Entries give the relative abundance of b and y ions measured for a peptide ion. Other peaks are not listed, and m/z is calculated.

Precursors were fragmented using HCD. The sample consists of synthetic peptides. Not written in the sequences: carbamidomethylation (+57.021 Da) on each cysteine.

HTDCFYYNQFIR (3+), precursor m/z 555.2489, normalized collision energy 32
175.119;27(y1) 239.114;12(b2) 257.589;2(b4++) 288.203;18(y2) 331.124;2(b5++) 339.190;1(y5++)
354.141;9(b3) 435.271;34(y3) 514.171;66(b4) 563.330;39(y4) 615.238;8(b9++) 661.240;100(b5)
677.373;95(y5) 824.303;47(b6) 840.436;89(y6) 987.367;7(b7) 1003.500;16(y7) 1101.409;1(b8)
1229.468;1(b9)

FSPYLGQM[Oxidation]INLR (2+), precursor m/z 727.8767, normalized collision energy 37
175.119;30(y1) 235.108;14(b2) 288.203;14(y2) 332.160;3(b3) 395.716;2(y6++) 402.246;24(y3)
424.226;2(y7++) 480.768;5(y8++) 495.224;4(b4) 515.330;25(y4) 562.300;3(y9++) 608.308;1(b5)
610.826;10(y10++) 662.365;19(y5) 790.424;14(y6) 847.445;100(y7) 960.530;58(y8) 1123.593;21(y9)
1220.646;6(y10)

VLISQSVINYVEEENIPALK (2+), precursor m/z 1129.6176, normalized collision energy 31
147.113;5(y1) 260.197;8(y2) 413.276;11(b4) 428.287;100(y4) 655.414;5(y6) 727.435;15(b7)
1042.542;10(y9) 1141.610;16(y10) 1304.673;11(y11) 1418.716;27(y12) 1531.800;20(y13) 1630.869;10(y14)

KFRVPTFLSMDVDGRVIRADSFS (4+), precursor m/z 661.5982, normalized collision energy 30
106.050;5(y1) 253.118;2(y2) 365.224;2(b6++) 438.758;7(b7++) 495.300;10(b8++) 538.816;4(b9++)
554.299;31(y10++) 604.336;2(b10++) 611.812;1(y11++) 661.850;100(b11++) 718.860;12(y13++) 768.898;5(b13++)
784.380;14(y14++) 797.408;3(b14++) 827.896;44(y15++) 839.097;7(y22+++) 875.459;3(b15++) 876.509;5(b7)
884.438;12(y16++) 957.973;4(y17++) 989.593;2(b8) 1008.496;2(y18++)

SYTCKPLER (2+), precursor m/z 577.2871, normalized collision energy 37
175.119;24(y1) 251.103;25(b2) 257.653;1(y4++) 304.162;4(y2) 321.700;3(y5++) 352.150;7(b3)
401.716;7(y6++) 417.246;3(y3) 452.239;12(y7++) 514.298;100(y4) 533.771;4(y8++) 642.393;34(y5)
802.424;40(y6) 903.472;56(y7) 1066.535;1(y8)

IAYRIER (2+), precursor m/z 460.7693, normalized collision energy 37
175.119;100(y1) 185.128;16(b2) 287.177;2(y4++) 304.162;5(y2) 368.709;9(y5++) 404.227;15(y6++)
417.246;18(y3) 504.293;18(b4) 617.377;3(b5) 736.410;3(y5) 746.420;21(b6) 807.447;5(y6)

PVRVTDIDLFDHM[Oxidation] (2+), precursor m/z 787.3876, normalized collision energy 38
166.053;97(y1) 197.128;13(b2) 303.112;32(y2) 334.690;5(b6++) 353.230;18(b3) 418.139;9(y3)
448.745;23(b8++) 565.208;5(y4) 668.373;74(b6) 704.865;7(b12++) 781.457;10(b7) 896.484;100(b8)
1009.568;24(b9) 1156.636;19(b10) 1271.663;77(b11)